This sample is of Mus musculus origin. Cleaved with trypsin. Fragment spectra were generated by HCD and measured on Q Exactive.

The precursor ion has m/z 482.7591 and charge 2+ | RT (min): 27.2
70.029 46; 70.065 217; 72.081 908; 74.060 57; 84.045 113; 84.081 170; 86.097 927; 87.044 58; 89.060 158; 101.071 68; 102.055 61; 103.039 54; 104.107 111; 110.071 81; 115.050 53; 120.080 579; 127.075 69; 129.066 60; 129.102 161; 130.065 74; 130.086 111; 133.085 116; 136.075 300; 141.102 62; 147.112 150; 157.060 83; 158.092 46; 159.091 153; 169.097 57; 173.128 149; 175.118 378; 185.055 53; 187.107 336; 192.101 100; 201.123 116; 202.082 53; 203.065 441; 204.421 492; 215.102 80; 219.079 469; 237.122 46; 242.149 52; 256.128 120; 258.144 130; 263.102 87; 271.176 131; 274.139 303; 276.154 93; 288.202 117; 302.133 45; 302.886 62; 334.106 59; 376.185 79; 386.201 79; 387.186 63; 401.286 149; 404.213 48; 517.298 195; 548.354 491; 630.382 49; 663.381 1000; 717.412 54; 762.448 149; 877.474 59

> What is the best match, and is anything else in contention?
SN(deam)VDFLLR (prob. 99%)

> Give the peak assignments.
663.381,y5
86.097,Imm-L/I
72.081,Imm-V
120.080,Imm-F
548.354,y4
203.065,b2
175.118,y1
187.107,int(N(deam)V-CO)
274.139,a3
401.286,y3
762.448,y6
271.176,y2-NH3
288.202,y2
263.102,int(DF)
215.102,int(N(deam)V)
376.185,int(DFL)
877.474,y7
185.055,b2-H2O
158.092,y1-NH3
302.133,b3

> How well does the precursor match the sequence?
Calculation gives m/z 482.7585, hence an error of +1.1 ppm.

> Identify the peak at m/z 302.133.
Peak at m/z 302.133, assigned b3: the first 3 residues (SNV), charge 1+.